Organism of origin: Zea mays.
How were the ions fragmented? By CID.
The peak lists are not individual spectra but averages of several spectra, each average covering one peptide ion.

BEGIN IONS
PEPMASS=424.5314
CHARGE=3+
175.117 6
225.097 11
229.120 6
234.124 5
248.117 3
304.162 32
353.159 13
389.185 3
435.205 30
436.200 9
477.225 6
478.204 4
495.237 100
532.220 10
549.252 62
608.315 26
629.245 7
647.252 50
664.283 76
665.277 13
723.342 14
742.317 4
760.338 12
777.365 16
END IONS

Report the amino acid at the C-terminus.
R (arginine).

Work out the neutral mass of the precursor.
Neutral mass = 3 × (m/z − 1.00728) = 1270.572 Da.

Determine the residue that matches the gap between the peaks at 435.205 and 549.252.
A difference of 114.047 is observed; it matches asparagine (N), residue mass 114.043.

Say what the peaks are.
mz,ion
175.117,y1 +R
304.162,y2 +E
435.205,y3 +M
549.252,y4 +N
664.283,y5 +D
777.365,y6 +L
389.185,y6++
225.097,b2 +SH
353.159,b3 +Q
495.237,b5 +AA
248.117,b5++
608.315,b6 +L
723.342,b7 +D
532.220,y4-NH3
647.252,y5-NH3
760.338,y6-NH3
477.225,b5-H2O
478.204,b5-NH3
229.120,internal-LD
665.277,y5 M+1

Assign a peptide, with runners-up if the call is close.
1. SHQAALDNMER, secure, 99%

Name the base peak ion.
m/z 495.237 represents b5, namely the first 5 residues (SHQAA), charge 1+.

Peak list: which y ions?
y1, y2, y3, y4, y5 and y6.

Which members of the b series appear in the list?
b2, b3, b5, b6 and b7.